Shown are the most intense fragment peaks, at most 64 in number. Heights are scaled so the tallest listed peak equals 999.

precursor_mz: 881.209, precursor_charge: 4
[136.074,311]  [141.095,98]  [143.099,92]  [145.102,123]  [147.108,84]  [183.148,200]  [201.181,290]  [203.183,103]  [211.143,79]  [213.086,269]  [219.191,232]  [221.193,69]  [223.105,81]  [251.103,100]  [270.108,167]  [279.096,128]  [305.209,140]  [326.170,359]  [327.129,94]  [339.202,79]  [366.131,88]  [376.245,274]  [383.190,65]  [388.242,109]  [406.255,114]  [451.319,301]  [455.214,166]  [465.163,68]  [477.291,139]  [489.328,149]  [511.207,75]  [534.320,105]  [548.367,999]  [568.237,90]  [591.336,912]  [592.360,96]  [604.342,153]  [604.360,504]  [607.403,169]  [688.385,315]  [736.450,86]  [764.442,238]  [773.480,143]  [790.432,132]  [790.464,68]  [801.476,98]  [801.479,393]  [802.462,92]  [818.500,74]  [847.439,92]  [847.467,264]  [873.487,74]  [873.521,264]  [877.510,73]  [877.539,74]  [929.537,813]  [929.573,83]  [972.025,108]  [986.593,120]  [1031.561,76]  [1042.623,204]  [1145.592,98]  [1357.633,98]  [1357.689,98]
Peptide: [iTRAQ8plex]-TAGGPLQITSYDYDAPIDEYGLLSEPK[iTRAQ8plex] 90%
Modified residues: an iTRAQ 8-plex tag on the N-terminus and an iTRAQ 8-plex tag on K27
Formula: C145[13C]14H245N35[15N]2O52
Monoisotopic mass: 3520.8075 Da
Matched intensity: 48%
Bonds covered: 12 of 26
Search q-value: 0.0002
Protein match: Beta-galactosidase (Ahy_B03g068786, A0A445AAT1)
Protein positions: 410-436
Taxon: Arachis hypogaea
Precursor neutral mass: 3520.807 Da
Order not fixed by the main ion series: T9-L22, S24-E25
Peak assignments:
  136.074 Y immonium
  305.209 whole tag
  326.170 int(PID)
  339.202 int(PLQ)
  366.131 int(SYD)
  406.255 b1+
  451.319 y1+
  455.214 int(PIDE)
  465.163 int(DYDA)
  477.291 b2+
  534.320 b3+
  548.367 y2+
  591.336 b4+
  688.385 b5+
  764.442 y4+
  773.480 a6+
  801.476 b6+
  877.539 y5+
  929.537 b7+
  1042.623 b8+

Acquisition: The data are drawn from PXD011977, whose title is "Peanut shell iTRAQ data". The specimen is from Arachis hypogaea. Peptides were generated by digestion with trypsin. Data were collected on TripleTOF 5600.